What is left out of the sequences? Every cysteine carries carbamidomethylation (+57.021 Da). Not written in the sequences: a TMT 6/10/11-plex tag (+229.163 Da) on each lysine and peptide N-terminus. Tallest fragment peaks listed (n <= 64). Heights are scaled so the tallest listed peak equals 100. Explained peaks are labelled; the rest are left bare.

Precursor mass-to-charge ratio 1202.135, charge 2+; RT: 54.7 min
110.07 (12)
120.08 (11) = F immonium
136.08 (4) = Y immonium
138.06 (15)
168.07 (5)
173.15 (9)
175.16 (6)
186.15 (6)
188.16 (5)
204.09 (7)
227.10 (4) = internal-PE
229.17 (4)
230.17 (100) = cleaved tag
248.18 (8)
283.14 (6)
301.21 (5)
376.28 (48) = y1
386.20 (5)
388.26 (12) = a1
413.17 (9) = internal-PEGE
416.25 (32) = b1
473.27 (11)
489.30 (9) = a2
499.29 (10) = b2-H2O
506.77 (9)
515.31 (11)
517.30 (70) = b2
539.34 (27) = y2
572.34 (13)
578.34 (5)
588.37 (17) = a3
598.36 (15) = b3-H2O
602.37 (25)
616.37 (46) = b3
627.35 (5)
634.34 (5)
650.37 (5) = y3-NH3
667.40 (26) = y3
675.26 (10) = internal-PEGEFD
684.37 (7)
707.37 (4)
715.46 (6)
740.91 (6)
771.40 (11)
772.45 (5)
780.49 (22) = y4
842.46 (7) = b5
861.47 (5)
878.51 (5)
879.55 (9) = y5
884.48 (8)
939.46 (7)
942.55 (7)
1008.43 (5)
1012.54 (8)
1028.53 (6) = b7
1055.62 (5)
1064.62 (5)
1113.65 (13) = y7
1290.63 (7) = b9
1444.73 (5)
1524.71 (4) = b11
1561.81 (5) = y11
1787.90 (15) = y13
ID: WTVPEGEFDSFVIQYK
ID confidence: 99%
Alternatives: nothing close
Molecular formula: C109[13C]8H169N21[15N]2O31
Calculated mass: 2402.2564 Da
Backbone bonds with an ion: 11 of 15
Source protein: Tenascin-X (TNXB, P22105)
Position in protein: 1082-1097
Organism: Homo sapiens
Observed mass: 2402.255 Da
Order taken from the database: P4-E5, G6-E7, F8-D9, S10-F11

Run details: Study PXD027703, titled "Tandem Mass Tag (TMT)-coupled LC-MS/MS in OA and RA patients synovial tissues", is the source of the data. The origin of the sample is Homo sapiens. The sample: run type: fraction series; material: synovial tissue; mixed groups: rheumatoid arthritis pools and osteoarthritis pools; extract: high pH reversed-phase peptide fraction. Proteolysis was carried out with trypsin. The mass spectrometer used was Q Exactive, with HCD as the fragmentation method.